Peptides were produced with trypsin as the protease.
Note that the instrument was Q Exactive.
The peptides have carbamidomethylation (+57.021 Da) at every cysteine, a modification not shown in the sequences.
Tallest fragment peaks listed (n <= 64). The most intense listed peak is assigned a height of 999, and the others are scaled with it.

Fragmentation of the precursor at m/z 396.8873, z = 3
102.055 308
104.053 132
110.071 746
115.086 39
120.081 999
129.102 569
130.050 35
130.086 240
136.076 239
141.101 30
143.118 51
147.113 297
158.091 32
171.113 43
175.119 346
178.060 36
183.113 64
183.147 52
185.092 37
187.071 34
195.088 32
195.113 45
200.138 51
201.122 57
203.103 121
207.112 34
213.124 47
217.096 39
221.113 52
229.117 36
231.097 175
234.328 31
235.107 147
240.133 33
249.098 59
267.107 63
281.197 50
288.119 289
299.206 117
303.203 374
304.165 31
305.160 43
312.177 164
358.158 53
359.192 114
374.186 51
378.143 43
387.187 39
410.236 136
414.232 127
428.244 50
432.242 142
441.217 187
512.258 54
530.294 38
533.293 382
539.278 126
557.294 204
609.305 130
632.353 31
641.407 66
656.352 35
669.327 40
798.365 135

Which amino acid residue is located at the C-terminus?
Lysine (K).

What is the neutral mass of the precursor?
Subtract 1.00728 from the m/z and multiply the result by 3: 1187.640 Da.

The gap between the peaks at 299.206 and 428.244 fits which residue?
The interval measures 129.038 and matches glutamate (E), residue mass 129.043.

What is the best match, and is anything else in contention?
KAVEEVTEGVK
Conf.: almost certain
Also possible: none in contention

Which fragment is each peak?
- y(1)-H2O, 129.10
- y(5), 533.29
- y(3), 303.20
- imm E, 102.06
- y(1), 147.11
- TEG internal, 288.12
- y(1)-NH3, 130.09
- b(5), 557.29
- y(4), 432.24
- b(4)-H2O, 410.24
- y(4)-H2O, 414.23
- b(5)-H2O, 539.28
- b(3), 299.21
- b(2)-NH3, 183.11
- VEE internal, 358.16
- b(2), 200.14
- b(3)-H2O, 281.20
- b(4), 428.24
- VTEG internal, 387.19
- b(6), 656.35
- y(6), 632.35
- b(3)-H2O++, 141.10

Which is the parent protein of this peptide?
Nuclear segregation protein (NCU05304, Q7S8Z6), residues 460 to 470.

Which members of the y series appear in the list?
y1, y3, y4, y5 and y6.

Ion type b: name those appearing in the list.
b2, b3, b4, b5 and b6.

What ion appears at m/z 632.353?
The ion y(6) accounts for m/z 632.353: the last 6 residues (VTEGVK), charge 1+.